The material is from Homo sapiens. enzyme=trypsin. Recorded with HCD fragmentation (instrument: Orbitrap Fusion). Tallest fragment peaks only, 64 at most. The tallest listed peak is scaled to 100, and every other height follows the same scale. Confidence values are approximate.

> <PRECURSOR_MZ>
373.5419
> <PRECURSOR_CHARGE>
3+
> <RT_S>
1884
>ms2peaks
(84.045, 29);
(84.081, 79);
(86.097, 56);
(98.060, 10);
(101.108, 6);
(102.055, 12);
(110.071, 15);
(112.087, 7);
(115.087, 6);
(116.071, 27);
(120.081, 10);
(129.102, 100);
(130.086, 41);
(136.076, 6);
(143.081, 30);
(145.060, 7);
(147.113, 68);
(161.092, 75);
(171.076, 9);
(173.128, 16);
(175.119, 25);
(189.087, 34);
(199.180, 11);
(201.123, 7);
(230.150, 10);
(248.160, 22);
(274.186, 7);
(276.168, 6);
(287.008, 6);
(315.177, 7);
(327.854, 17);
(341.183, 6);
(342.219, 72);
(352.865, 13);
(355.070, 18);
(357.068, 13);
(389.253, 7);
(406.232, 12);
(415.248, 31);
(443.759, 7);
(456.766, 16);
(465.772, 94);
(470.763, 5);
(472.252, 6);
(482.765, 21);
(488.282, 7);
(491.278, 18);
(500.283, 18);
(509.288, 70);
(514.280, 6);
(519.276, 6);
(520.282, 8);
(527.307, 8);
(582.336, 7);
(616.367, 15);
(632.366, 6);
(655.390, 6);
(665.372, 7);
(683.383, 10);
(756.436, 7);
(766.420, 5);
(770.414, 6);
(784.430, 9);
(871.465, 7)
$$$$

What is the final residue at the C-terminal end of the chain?
K (lysine).

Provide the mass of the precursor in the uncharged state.
Using (m/z − 1.00728) × 3, the mass is 1117.604 Da.

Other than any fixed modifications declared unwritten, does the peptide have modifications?
No reportable modification.

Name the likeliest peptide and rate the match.
TSTGRPLGTTK [confident, 99%]

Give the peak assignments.
m/z 84.081: imm. K-NH3
m/z 86.097: imm. L/I
m/z 101.108: imm. K
m/z 112.087: imm. R-NH3
m/z 116.071: y(2)-NH3(2+)
m/z 129.102: y(1)-H2O
m/z 130.086: y(1)-NH3
m/z 147.113: y(1)
m/z 161.092: a(2)
m/z 171.076: b(2)-H2O
m/z 189.087: b(2)
m/z 230.150: y(2)-H2O
m/z 248.160: y(2)
m/z 315.177: int TGR
m/z 406.232: y(4)
m/z 415.248: y(8)(2+)
m/z 456.766: y(9)-H2O(2+)
m/z 465.772: y(9)(2+)
m/z 500.283: y(10)-H2O(2+)
m/z 509.288: y(10)(2+)
m/z 616.367: y(6)
m/z 770.414: b(8)
m/z 871.465: b(9)

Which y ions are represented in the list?
y1, y2, y4, y6, y8, y9 and y10.

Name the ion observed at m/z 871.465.
mz=871.465; ion=b(9); description=the first 9 residues (TSTGRPLGT), charge 1+